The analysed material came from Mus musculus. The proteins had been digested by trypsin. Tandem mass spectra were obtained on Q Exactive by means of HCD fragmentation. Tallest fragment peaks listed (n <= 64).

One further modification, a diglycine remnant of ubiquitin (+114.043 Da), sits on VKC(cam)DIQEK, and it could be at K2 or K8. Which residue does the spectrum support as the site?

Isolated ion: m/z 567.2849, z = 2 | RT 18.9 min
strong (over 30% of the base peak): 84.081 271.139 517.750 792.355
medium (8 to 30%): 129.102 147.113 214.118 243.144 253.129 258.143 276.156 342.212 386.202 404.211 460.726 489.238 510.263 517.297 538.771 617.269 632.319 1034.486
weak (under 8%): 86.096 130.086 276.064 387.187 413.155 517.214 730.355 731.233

It is on K2, making the peptide VK(gg)C(cam)DIQEK. K2 accounts for y1 at 147.113, b2 at 342.212 and y6 at 792.355, which K8 cannot do.

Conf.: secure
Interpreted peaks:
immonium K-NH3	84.081
immonium L/I	86.096
y1-H2O	129.102
y1-NH3	130.086
y1	147.113
y2-H2O	258.143
int C(cam)D	276.064
y2	276.156
b2	342.212
y3-H2O	386.202
y3-NH3	387.187
y3	404.211
y4	517.297
y7^2+	517.750
b4	617.269
y5	632.319
b5	730.355
y6	792.355
y7	1034.486